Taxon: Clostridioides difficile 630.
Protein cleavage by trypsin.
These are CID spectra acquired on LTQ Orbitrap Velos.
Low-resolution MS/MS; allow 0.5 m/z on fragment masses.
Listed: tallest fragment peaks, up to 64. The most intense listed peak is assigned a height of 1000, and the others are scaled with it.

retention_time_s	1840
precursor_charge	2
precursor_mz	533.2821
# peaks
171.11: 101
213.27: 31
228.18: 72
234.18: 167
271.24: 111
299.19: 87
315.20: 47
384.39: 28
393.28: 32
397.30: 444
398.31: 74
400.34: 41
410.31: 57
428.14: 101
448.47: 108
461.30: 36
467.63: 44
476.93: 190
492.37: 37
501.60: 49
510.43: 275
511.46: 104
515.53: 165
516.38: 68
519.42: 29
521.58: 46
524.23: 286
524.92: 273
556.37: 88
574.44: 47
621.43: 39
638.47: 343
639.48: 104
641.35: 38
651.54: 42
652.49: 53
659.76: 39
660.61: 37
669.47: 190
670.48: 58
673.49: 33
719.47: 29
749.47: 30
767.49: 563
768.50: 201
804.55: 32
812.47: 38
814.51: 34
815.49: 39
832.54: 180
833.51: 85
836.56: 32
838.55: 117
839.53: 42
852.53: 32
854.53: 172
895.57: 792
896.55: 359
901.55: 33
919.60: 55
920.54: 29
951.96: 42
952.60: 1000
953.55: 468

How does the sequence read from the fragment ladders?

With a charge of 2+, the precursor at m/z 533.2821 amounts to 1064.550 Da as a neutral molecule.

For the y series, read from the C-terminus and start from water plus a proton (19.018):
y2 234.18: +215.16 = possibly K/Q + S, or N + T
y3 397.30: +163.12 = Y
y4 510.43: +113.13 = L/I
y5 638.47: +128.04 = K/Q
y6 767.49: +129.02 = E
y7 838.55: +71.06 = A
y8 895.57: +57.02 = G
y9 952.60: +57.03 = G
Intact peptide (MH+) less the final y ion: 112.96 = L/I

The b-ion series, read from the N-terminus, with a start of 1.007 (one proton):
b2 171.11: +170.10 = possibly A + V, or G + L/I
b3 228.18: +57.07 = G
b4 299.19: +71.01 = A
b6 556.37: +257.18 = possibly A + W, or E + K/Q, or R + T
b7 669.47: +113.10 = L/I
b8 832.54: +163.07 = Y
b9 919.60: +87.06 = S
Difference between MH+ less water and the last b ion: 127.95 = K/Q

IGGAEQIYSK, calculated mass 1064.550 Da, is the peptide that was matched. Note that the steps do not separate L from I or K from Q.

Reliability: high
Annotation: 234.18 y(2), 397.30 y(3), 510.43 y(4), 638.47 y(5), 767.49 y(6), 384.39 y(6)++, 838.55 y(7), 895.57 y(8), 448.47 y(8)++, 952.60 y(9), 476.93 y(9)++, 171.11 b(2), 228.18 b(3), 299.19 b(4), 556.37 b(6), 669.47 b(7), 832.54 b(8), 919.60 b(9), 492.37 y(4)-H2O, 621.43 y(5)-NH3, 749.47 y(6)-H2O, 410.31 b(5)-H2O, 651.54 b(7)-H2O, 652.49 b(7)-NH3, 814.51 b(8)-H2O, 815.49 b(8)-NH3, 901.55 b(9)-H2O, 271.24 a(4), 400.34 a(5), 804.55 a(8), 524.23 prec-H2O++, 398.31 y(3) iso1, 511.46 y(4) iso1, 639.48 y(5) iso1, 670.48 b(7) iso1, 768.50 y(6) iso1, 833.51 b(8) iso1, 839.53 y(7) iso1, 896.55 y(8) iso1, 920.54 b(9) iso1, 953.55 y(9) iso1